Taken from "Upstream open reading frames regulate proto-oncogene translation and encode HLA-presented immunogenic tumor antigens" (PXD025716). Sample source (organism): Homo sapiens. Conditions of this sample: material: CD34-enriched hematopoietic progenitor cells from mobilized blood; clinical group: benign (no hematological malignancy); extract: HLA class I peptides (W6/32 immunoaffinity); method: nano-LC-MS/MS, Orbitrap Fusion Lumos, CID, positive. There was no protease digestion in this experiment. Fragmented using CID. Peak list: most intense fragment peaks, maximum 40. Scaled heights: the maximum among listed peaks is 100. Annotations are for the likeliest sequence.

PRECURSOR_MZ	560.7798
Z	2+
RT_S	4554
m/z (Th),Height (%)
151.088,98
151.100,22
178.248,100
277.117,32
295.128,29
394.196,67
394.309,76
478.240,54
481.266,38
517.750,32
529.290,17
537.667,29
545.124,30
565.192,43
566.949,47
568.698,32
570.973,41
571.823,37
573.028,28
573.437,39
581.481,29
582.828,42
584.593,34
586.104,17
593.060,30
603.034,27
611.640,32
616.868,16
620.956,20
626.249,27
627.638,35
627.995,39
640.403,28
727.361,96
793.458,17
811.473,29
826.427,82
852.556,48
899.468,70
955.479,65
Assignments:
y2 +EF 295.128
y3 +V 394.196
b6 727.361
b7 +V 826.427
b8 +E 955.479
y2-H2O 277.117
Likeliest peptide: QELQEVVEF
How sure: toss-up
Also possible: PLAESITNEF (long shot)